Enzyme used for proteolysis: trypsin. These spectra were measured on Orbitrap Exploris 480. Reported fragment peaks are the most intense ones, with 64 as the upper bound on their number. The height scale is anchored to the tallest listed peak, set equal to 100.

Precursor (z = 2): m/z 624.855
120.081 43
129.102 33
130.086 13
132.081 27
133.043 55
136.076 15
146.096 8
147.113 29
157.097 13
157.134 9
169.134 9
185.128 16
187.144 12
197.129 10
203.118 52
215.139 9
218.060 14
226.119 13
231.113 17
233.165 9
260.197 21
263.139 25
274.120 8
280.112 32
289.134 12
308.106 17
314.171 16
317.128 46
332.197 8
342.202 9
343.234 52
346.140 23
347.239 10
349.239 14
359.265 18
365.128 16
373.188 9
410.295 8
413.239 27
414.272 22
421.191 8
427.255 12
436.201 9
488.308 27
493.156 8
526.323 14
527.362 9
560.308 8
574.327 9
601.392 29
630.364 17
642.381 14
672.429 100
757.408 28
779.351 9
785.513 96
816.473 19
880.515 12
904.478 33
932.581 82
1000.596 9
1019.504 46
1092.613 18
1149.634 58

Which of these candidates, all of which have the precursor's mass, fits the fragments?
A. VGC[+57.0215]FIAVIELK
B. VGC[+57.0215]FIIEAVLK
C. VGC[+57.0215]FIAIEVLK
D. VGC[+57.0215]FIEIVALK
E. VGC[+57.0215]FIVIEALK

Option C. Matched b and y ions by option: 10 for A, 10 for B, 12 for C, 9 for D and 9 for E.

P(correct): 99%
Labelled peaks:
m/z 120.081: imm. F
m/z 129.102: a2
m/z 130.086: y1-NH3
m/z 133.043: imm. C(cam)
m/z 147.113: y1
m/z 157.097: b2
m/z 157.134: int. IA-CO
m/z 185.128: int. IA
m/z 218.060: int. GC[+57.0215]
m/z 260.197: y2
m/z 280.112: int. C[+57.0215]F-CO
m/z 289.134: a3
m/z 308.106: int. C[+57.0215]F
m/z 314.171: int. AIE
m/z 317.128: b3
m/z 332.197: int. FIA
m/z 342.202: int. IEV
m/z 359.265: y3
m/z 365.128: int. GC[+57.0215]F
m/z 413.239: int. AIEV
m/z 421.191: int. C[+57.0215]FI
m/z 427.255: int. IAIE
m/z 488.308: y4
m/z 601.392: y5
m/z 672.429: y6
m/z 785.513: y7
m/z 932.581: y8
m/z 1092.613: y9
m/z 1149.634: y10